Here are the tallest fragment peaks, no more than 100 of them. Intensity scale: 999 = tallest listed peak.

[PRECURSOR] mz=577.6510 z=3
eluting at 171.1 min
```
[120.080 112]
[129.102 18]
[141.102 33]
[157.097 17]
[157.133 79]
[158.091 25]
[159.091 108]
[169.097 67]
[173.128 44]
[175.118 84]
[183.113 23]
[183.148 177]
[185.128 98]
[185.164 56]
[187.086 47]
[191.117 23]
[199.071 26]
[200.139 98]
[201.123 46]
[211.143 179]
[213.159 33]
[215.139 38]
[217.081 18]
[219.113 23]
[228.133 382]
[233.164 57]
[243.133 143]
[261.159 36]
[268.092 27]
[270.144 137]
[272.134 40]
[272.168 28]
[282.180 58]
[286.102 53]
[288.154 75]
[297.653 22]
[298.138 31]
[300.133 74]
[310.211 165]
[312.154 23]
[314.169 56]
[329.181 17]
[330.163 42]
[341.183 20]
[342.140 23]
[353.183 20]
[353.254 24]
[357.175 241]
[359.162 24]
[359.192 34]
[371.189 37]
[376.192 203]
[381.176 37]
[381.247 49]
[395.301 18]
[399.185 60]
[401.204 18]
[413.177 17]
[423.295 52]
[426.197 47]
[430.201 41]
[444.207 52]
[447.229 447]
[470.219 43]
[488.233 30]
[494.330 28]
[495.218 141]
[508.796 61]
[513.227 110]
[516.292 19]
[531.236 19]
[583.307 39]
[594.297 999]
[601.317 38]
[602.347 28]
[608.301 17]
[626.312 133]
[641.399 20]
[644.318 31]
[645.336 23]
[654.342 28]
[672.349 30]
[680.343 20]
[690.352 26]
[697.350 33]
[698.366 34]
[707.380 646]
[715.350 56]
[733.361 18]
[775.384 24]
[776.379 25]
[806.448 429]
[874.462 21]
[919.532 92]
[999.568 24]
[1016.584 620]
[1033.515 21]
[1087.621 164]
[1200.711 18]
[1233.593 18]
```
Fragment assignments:
m/z 120.080: immonium F
m/z 141.102: internal-AP-CO
m/z 157.133: internal-IA-CO
m/z 158.091: y1-NH3
m/z 169.097: internal-AP
m/z 173.128: internal-SI-CO
m/z 175.118: y1
m/z 183.113: internal-SI-H2O
m/z 183.148: internal-PI-CO
m/z 185.128: internal-IA
m/z 185.164: internal-IV-CO
m/z 191.117: internal-FA-CO
m/z 199.071: internal-ES-H2O
m/z 200.139: a2
m/z 201.123: internal-SI
m/z 211.143: internal-PI
m/z 213.159: internal-IV
m/z 215.139: internal-LE-CO
m/z 217.081: internal-ES
m/z 219.113: internal-FA
m/z 228.133: b2
m/z 233.164: internal-IF-CO
m/z 243.133: internal-LE
m/z 261.159: internal-IF
m/z 270.144: internal-SSI-H2O
m/z 272.134: y2-NH3
m/z 282.180: internal-IAP
m/z 288.154: internal-SSI
m/z 297.653: y5^2+
m/z 310.211: internal-PIV
m/z 312.154: internal-LES-H2O
m/z 329.181: a3
m/z 330.163: internal-LES
m/z 357.175: b3
m/z 359.162: y3-NH3
m/z 359.192: internal-SSIA
m/z 376.192: y3
m/z 381.247: internal-APIV
m/z 423.295: internal-PIVI
m/z 426.197: b4-H2O
m/z 430.201: y4-NH3
m/z 444.207: b4
m/z 447.229: y4
m/z 508.796: y9^2+
m/z 513.227: b5-H2O
m/z 531.236: b5
m/z 594.297: y5
m/z 626.312: b6-H2O
m/z 641.399: internal-PIVIFA
m/z 644.318: b6
m/z 690.352: y6-NH3
m/z 697.350: b7-H2O
m/z 707.380: y6
m/z 806.448: y7
m/z 919.532: y8
m/z 1016.584: y9
m/z 1087.621: y10
m/z 1200.711: y11
Candidate sequences:
  (carb)-ALESSIAPIVIFASNR | 99%
Formula: C77H127N21O24
Calculated mass: 1729.9363 Da
Explained intensity: 83%
From protein: RuvB-like 1 (RUVBL1, Q9Y265)
Protein's organism: Homo sapiens
Residues the ladder does not order: A1-L2, S14-N15

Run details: Sample: Homo sapiens. Experimental condition: run type: fraction series; strain: HEK293; material: cells; dose: 1 mg peptide; fraction: 01. Protease for the digest: trypsin. Fragmentation was carried out by HCD.